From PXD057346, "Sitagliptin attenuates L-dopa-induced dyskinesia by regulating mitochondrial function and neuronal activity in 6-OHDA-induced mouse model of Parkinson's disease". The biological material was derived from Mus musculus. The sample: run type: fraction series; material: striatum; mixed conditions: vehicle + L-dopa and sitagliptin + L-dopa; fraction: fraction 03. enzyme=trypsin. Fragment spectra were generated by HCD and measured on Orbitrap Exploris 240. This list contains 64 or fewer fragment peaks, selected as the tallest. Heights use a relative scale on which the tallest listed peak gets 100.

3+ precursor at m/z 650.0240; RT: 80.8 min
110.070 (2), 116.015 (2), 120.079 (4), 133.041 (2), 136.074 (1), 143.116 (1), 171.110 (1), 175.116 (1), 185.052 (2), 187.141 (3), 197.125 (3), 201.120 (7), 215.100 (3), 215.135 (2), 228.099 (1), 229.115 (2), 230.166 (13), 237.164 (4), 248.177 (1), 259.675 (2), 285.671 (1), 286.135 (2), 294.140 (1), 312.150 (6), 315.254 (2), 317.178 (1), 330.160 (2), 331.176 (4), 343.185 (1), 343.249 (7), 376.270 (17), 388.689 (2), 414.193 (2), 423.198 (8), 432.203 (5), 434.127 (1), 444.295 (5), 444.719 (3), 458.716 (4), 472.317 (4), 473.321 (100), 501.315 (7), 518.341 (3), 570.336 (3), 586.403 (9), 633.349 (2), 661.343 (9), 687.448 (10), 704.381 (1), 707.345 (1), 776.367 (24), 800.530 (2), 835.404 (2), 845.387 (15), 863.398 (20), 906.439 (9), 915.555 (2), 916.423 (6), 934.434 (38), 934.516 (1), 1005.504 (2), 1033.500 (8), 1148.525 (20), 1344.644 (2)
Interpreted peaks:
* 473.321 = y2
* 934.434 = b7
* 776.367 = b5
* 863.398 = b6
* 1148.525 = b9
* 376.270 = y1
* 845.387 = b6-H2O
* 230.166 = tag ion
* 687.448 = y4
* 586.403 = y3
* 906.439 = a7
* 661.343 = b4
* 1033.500 = b8
* 501.315 = b3
* 343.249 = b1
* 201.120 = int DL-CO
* 312.150 = int DLT-H2O
* 916.423 = b7-H2O
* 444.295 = b2
* 237.164 = y2^2+
* 215.100 = int VD
* 187.141 = int LT-CO
* 197.125 = int LT-H2O
* 330.160 = int DLT
* 633.349 = a4
* 286.135 = int AVD
* 915.555 = y6
* 315.254 = a1
* 835.404 = a6
* 215.135 = int LT
* 800.530 = y5
* 1344.644 = b11-H2O
* 133.041 = Imm-C(cam)
* 229.115 = int DL
* 1005.504 = a8
* 143.116 = int AV-CO
* 434.127 = int TGC(cam)D
* 171.110 = int AV
Top candidate: (tmt)-ITGC(cam)DSAVDLTLPK(tmt)
Reliability: 99%
Modified residues: a TMT 6/10/11-plex tag on the N-terminus, carbamidomethylation on C4 and a TMT 6/10/11-plex tag on K14
Monoisotopic mass: 1947.0753 Da
Bonds covered: 13 of 13
Protein match: Sec1 family domain-containing protein 2 (Scfd2, Q8BTY8)
Location: 519-532
Organism: Mus musculus
Order not fixed by the main ion series: none